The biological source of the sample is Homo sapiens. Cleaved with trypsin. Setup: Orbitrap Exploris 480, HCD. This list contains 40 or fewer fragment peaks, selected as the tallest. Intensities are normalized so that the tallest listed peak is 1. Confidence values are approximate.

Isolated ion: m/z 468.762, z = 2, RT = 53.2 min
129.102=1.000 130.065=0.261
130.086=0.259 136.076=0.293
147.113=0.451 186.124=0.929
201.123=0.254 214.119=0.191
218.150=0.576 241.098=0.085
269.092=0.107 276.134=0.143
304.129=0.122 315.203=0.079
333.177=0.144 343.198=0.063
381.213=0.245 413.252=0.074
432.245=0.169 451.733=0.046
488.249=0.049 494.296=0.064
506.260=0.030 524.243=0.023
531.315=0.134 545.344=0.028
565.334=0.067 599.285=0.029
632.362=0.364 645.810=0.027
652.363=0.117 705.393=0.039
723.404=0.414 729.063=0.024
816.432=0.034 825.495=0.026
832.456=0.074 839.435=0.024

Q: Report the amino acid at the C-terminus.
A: Lysine, i.e. K.

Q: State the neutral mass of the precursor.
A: Mass (neutral) 935.509 Da, computed as (m/z − 1.00728) × 2.

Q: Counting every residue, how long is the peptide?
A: Its length is 9 residues.

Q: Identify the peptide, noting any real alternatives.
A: {"NVASAIYAK": 0.99}

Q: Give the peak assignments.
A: 129.102 (y(1)-H2O), 130.086 (y(1)-NH3), 136.076 (imm(Y)), 147.113 (y(1)), 186.124 (a(2)), 201.123 (y(2)-NH3), 214.119 (b(2)), 218.150 (y(2)), 343.198 (int(ASAI)), 381.213 (y(3)), 494.296 (y(4)), 565.334 (y(5)), 652.363 (y(6)), 705.393 (y(7)-H2O), 723.404 (y(7))

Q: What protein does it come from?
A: RNA-binding protein 45 (RBM45, Q8IUH3), residues 295 to 303.

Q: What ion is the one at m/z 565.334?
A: The ion y(5) accounts for m/z 565.334: the last 5 residues (AIYAK), charge 1+.

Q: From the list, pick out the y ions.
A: y1, y2, y3, y4, y5, y6 and y7.

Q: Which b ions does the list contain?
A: b2.